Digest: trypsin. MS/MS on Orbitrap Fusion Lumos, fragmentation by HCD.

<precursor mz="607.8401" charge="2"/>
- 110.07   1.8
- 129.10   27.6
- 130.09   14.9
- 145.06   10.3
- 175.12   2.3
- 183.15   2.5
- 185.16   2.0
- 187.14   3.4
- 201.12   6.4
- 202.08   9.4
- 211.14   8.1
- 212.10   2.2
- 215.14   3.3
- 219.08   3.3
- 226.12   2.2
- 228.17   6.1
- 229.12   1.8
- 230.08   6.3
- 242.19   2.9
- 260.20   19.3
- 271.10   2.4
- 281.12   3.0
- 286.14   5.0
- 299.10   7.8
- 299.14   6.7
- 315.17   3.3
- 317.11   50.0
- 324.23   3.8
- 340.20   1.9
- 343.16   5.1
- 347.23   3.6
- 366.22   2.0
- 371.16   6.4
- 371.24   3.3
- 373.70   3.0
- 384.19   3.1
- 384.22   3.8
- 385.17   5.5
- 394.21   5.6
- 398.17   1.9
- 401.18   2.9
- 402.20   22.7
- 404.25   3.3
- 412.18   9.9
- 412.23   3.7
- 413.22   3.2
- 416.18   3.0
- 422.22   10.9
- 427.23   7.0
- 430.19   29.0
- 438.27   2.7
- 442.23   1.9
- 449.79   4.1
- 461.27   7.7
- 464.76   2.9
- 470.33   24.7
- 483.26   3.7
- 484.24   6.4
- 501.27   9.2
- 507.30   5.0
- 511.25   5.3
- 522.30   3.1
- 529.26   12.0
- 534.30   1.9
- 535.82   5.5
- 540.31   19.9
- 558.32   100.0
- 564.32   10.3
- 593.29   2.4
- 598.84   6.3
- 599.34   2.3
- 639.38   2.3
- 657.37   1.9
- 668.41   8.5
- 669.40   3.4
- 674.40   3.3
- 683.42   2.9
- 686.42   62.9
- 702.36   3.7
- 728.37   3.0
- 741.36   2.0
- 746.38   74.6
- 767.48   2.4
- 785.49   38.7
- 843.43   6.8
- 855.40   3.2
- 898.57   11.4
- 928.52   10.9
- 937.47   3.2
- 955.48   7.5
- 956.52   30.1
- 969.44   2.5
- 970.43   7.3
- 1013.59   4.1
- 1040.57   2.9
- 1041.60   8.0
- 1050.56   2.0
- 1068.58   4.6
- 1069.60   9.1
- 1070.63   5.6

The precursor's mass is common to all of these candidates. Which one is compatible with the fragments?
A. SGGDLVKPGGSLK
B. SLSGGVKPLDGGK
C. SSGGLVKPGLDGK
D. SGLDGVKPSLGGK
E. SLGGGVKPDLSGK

A

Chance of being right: 0.99
Identified fragments: 260.20 [y2], 347.23 [y3], 404.25 [y4], 461.27 [y5], 558.32 [y6], 686.42 [y7], 785.49 [y8], 898.57 [y9], 449.79 [y9^2+], 507.30 [y10^2+], 1070.63 [y11], 535.82 [y11^2+], 564.32 [y12^2+], 145.06 [b2], 202.08 [b3], 317.11 [b4], 430.19 [b5], 529.26 [b6], 955.48 [b11], 1068.58 [b12], 129.10 [y1-18], 130.09 [y1-17], 242.19 [y2-18], 540.31 [y6-18], 668.41 [y7-18], 767.48 [y8-18], 299.10 [b4-18], 412.18 [b5-18], 511.25 [b6-18], 937.47 [b11-18], 1050.56 [b12-18], 402.20 [a5], 501.27 [a6], 1040.57 [a12], 201.12 [internal SL], 212.10 [internal PGG], 228.17 [internal VK], 229.12 [internal DL], 230.08 [internal GGD], 286.14 [internal GDL], 299.14 [internal PGGS], 315.17 [internal GGSL], 340.20 [internal KPGG], 343.16 [internal GGDL]